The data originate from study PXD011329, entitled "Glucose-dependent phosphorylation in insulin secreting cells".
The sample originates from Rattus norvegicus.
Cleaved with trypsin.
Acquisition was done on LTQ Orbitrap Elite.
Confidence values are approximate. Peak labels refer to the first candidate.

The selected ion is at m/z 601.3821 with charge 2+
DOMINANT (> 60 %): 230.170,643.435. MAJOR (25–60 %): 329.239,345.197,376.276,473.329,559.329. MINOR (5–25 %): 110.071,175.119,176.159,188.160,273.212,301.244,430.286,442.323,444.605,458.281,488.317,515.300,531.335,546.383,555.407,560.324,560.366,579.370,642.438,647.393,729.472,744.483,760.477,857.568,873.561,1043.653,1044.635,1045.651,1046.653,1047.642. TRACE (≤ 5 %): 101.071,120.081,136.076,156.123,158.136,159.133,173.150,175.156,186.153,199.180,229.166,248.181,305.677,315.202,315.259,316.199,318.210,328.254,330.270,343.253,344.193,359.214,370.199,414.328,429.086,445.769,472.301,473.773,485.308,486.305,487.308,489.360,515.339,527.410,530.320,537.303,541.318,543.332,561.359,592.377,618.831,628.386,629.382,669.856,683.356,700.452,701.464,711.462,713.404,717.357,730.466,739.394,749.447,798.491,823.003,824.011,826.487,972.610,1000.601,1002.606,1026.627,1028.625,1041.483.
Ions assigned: whole tag at 230.170, b1 at 345.197, y1 at 376.276, a2 at 430.286, b2 at 458.281, y2 at 489.360, a3 at 531.335, b3-H2O at 541.318, y3 at 546.383, b3 at 559.329, parent-H2O^2+ at 592.377, y4 at 643.435, b5 at 713.404, y5 at 744.483, a6 at 798.491, b6 at 826.487, y6 at 857.568
Sequence: (tmt)-DLTPGLK(tmt)
Confidence: very strong, 99%
Mods: a TMT 6/10/11-plex tag on the N-terminus and a TMT 6/10/11-plex tag on K7; Precursor mass error: +1.1 ppm; Intensity explained: 40%; Bonds covered: 6 of 6; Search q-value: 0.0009; Measured neutral mass: 1200.750 Da; Residues whose order the peaks leave open: none